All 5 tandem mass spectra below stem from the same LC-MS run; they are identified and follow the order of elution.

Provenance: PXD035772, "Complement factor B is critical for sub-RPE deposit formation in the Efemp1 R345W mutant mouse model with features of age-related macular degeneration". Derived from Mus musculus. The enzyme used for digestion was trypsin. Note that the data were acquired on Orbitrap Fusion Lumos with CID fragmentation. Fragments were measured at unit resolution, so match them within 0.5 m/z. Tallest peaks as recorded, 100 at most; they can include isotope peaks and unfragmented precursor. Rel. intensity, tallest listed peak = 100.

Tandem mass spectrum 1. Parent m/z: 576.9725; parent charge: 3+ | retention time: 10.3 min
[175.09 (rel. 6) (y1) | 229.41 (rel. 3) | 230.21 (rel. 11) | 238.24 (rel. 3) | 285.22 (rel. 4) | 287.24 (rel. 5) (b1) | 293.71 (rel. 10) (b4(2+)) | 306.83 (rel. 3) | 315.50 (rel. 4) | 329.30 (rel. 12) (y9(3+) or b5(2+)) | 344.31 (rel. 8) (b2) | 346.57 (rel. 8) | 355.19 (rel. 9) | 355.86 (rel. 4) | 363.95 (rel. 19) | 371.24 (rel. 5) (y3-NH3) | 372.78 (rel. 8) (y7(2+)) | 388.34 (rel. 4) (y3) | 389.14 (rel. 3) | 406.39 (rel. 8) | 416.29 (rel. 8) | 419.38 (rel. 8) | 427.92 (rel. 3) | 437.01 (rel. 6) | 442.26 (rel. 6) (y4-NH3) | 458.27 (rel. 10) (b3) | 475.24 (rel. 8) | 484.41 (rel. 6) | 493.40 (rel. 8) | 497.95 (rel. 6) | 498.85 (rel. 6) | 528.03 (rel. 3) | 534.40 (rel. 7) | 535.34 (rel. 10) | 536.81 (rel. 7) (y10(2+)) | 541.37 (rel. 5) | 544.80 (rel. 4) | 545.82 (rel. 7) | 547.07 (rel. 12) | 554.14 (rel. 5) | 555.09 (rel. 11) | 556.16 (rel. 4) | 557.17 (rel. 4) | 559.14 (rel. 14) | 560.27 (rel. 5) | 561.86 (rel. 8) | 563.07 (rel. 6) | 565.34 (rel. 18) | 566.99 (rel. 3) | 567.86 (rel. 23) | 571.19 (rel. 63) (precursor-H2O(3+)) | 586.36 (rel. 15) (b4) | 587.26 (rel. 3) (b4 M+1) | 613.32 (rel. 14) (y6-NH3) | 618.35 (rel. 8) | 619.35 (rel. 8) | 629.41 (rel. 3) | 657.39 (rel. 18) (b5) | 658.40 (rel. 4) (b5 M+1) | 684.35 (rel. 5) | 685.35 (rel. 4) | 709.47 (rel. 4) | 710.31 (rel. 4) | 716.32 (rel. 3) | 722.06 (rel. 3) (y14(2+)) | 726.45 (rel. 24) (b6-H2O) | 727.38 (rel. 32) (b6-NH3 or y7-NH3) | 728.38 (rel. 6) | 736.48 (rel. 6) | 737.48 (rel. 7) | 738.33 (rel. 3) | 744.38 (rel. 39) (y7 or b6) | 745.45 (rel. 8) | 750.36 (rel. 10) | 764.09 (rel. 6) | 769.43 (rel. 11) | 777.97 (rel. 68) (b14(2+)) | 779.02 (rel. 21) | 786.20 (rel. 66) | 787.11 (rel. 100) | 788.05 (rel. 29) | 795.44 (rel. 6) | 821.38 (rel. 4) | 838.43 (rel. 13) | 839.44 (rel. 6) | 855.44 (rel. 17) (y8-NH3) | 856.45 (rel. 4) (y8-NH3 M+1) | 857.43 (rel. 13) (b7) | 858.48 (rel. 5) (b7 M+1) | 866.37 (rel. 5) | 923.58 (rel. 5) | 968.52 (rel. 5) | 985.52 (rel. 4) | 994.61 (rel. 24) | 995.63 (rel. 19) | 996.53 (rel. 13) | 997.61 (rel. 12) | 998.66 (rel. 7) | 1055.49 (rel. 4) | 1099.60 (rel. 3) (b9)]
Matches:
  [+229.1629]-GGNQASLQNGNAGRR (confident, 99%)
Chemical formula: C65[13C]4H118N27[15N]O24; Mass error: -1.2 ppm; Matched intensity: 36%; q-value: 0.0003

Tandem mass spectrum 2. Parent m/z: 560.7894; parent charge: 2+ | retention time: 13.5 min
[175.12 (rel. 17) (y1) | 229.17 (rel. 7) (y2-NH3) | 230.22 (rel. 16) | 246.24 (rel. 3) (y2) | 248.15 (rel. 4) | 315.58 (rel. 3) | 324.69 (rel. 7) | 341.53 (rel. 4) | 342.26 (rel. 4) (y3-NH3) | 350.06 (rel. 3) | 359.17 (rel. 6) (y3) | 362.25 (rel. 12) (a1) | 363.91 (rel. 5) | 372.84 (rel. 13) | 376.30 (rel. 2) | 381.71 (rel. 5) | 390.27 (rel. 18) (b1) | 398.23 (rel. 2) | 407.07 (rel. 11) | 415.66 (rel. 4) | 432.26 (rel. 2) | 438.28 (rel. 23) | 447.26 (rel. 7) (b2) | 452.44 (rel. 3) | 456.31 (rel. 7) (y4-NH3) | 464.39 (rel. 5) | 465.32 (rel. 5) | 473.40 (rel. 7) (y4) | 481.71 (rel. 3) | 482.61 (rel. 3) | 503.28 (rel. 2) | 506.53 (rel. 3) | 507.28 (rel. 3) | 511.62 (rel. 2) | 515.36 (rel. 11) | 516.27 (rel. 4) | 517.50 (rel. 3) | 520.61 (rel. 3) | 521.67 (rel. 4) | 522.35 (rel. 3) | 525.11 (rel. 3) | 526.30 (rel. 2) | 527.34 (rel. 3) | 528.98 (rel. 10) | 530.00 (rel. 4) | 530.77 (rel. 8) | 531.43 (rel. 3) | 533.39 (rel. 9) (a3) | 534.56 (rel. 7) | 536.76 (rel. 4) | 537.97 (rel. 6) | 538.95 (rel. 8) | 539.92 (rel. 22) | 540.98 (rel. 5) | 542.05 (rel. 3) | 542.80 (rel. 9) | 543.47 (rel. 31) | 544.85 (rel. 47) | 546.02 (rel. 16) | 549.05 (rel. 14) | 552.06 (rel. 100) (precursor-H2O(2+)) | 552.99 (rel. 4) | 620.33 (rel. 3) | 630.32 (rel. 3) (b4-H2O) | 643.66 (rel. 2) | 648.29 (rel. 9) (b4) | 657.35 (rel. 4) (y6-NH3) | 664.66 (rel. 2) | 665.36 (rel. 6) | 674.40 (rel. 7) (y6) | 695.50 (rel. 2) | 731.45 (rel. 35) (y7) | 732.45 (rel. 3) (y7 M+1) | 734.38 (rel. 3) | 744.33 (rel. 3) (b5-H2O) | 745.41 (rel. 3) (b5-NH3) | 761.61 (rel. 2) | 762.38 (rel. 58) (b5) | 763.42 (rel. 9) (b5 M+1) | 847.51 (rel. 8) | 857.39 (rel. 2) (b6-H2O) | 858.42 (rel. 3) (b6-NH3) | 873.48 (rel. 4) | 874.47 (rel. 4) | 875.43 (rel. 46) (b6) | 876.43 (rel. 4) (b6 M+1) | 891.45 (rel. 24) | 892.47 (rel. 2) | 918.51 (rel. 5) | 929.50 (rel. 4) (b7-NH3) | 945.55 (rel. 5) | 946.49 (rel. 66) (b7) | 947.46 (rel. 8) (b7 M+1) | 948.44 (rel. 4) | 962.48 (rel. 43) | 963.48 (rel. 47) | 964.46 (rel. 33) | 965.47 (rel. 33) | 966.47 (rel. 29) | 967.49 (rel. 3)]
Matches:
  [+229.1629]-C[+57.0215]GNSNLAR (confident, 99%)
Chemical formula: C41[13C]4H78N15[15N]O15S; Mass error: -1.4 ppm; Matched intensity: 42%; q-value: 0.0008

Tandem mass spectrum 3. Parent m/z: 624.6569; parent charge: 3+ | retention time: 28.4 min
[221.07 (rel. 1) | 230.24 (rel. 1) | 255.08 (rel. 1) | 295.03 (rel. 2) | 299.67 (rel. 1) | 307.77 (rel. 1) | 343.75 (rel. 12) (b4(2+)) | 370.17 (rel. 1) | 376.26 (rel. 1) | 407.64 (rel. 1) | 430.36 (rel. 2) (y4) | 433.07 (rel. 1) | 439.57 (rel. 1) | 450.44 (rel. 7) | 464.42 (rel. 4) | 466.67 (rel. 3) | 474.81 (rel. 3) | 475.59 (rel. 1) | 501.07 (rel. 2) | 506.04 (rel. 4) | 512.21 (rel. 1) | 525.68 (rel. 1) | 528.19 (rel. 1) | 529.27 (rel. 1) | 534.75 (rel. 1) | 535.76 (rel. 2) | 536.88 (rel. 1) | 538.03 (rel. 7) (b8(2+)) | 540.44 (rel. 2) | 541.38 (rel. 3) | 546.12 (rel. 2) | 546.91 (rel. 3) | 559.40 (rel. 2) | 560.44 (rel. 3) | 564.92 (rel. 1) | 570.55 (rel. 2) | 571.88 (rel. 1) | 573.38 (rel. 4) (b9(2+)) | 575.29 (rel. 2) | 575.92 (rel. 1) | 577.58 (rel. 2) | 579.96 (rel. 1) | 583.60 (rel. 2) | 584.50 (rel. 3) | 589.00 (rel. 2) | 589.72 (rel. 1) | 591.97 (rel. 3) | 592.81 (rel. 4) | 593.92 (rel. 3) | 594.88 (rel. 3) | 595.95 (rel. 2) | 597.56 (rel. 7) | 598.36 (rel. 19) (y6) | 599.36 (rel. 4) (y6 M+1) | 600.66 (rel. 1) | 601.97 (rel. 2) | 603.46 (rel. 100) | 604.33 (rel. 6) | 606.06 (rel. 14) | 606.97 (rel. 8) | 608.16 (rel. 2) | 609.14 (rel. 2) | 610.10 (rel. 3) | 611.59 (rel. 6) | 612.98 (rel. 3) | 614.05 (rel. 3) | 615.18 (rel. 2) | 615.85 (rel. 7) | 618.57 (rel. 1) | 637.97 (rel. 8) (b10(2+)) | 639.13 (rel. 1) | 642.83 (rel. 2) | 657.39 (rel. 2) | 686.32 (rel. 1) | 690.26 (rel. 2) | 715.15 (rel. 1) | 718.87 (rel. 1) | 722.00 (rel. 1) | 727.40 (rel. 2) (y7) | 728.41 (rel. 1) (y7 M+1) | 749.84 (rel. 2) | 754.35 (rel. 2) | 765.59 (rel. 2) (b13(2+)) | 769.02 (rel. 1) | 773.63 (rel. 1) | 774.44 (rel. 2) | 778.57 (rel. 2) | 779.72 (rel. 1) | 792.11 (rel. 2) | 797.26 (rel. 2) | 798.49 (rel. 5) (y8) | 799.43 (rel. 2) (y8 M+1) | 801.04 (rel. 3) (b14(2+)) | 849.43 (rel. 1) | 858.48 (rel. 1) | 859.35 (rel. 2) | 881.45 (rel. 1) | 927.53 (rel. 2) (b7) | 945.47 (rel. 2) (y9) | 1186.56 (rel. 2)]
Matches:
  [+229.1629]-RQGDAGIM[+15.9949]AEPASAPR (confident, 99%)
Chemical formula: C74[13C]4H131N24[15N]O26S; Mass error: -1.8 ppm; Matched intensity: 21%; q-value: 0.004

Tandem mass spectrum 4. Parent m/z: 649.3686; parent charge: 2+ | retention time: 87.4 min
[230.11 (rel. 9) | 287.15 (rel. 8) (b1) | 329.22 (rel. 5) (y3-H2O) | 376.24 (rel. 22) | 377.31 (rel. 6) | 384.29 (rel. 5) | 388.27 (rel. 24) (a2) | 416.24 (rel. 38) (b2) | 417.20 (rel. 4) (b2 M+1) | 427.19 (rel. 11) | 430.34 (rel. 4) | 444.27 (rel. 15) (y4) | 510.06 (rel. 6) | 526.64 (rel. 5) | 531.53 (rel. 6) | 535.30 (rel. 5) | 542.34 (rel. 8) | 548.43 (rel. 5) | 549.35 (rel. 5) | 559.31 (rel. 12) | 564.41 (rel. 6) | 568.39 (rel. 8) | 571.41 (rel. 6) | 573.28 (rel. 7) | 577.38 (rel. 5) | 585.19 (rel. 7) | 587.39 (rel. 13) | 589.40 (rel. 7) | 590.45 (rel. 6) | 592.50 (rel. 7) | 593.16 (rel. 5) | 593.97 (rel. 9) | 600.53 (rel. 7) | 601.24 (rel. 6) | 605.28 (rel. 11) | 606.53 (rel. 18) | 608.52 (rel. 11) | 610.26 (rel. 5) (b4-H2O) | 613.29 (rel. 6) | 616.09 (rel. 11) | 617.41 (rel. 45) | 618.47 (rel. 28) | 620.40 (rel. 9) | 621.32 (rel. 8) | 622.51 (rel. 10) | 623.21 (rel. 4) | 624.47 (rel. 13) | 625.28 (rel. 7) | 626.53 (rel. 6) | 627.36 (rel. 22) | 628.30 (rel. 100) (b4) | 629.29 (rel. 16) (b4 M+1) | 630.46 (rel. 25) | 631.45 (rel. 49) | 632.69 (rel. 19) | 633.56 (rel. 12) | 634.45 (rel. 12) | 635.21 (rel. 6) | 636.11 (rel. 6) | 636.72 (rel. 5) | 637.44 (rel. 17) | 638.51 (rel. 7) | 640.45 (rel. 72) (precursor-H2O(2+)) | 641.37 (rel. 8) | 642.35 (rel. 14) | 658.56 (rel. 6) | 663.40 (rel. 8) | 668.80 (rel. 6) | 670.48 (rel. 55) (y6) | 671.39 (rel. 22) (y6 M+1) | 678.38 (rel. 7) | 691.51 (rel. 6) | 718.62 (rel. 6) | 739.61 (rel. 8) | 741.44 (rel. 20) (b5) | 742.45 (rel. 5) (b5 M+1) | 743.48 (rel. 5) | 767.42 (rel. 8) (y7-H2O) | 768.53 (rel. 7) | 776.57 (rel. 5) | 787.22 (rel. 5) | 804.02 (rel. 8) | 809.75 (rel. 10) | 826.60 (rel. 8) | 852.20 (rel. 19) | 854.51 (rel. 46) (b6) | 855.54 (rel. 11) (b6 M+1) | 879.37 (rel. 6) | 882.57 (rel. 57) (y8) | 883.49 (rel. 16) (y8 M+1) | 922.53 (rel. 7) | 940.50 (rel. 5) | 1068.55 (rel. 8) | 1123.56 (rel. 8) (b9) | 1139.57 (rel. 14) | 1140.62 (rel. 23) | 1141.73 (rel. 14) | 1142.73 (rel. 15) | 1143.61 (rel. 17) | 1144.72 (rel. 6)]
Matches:
  [+229.1629]-GEPDIIPATR (probable, 95%)
Chemical formula: C54[13C]4H97N14[15N]O18; Mass error: -1.1 ppm; Matched intensity: 39%; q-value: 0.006

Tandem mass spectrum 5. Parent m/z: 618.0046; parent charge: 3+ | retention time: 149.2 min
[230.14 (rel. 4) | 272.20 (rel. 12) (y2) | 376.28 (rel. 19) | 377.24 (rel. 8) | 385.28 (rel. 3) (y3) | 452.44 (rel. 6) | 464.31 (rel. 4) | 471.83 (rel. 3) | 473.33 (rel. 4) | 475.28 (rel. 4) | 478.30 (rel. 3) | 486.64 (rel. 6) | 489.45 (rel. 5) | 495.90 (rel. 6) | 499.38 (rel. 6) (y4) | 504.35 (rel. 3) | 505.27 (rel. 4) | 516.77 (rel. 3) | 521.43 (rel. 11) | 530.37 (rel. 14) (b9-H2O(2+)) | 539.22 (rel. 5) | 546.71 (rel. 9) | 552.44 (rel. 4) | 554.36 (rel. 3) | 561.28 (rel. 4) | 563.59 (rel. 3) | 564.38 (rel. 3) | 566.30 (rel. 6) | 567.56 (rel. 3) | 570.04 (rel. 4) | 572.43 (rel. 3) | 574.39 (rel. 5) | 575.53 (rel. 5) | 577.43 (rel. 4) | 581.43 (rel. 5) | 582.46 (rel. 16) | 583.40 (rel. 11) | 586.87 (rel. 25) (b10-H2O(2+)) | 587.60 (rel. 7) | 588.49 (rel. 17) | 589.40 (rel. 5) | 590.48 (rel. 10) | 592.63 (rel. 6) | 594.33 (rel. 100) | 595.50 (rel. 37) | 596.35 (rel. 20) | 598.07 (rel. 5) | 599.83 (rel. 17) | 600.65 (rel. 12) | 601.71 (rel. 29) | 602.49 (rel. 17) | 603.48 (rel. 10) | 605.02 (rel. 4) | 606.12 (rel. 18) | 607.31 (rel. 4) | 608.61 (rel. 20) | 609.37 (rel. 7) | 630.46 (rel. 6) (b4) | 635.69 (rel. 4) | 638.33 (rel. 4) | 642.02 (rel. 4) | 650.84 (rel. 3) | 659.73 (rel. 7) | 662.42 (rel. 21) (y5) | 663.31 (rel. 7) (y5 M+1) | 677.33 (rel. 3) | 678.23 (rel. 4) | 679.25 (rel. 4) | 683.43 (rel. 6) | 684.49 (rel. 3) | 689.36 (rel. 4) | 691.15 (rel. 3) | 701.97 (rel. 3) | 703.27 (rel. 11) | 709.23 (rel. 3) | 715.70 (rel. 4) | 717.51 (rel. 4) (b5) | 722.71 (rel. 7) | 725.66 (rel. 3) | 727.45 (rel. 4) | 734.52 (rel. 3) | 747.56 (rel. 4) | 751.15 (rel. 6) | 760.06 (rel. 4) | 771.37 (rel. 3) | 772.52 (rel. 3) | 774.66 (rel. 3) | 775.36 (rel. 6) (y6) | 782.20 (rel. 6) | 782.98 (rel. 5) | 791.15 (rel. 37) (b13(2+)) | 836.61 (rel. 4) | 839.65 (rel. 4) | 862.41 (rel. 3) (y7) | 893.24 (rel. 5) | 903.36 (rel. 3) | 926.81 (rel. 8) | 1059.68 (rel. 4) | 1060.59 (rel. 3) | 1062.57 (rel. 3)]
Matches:
  [+229.1629]-LTSVSGESSLYNLPR (probable, 90%)
Chemical formula: C78[13C]4H135N20[15N]O27; Mass error: -1.1 ppm; Matched intensity: 17%; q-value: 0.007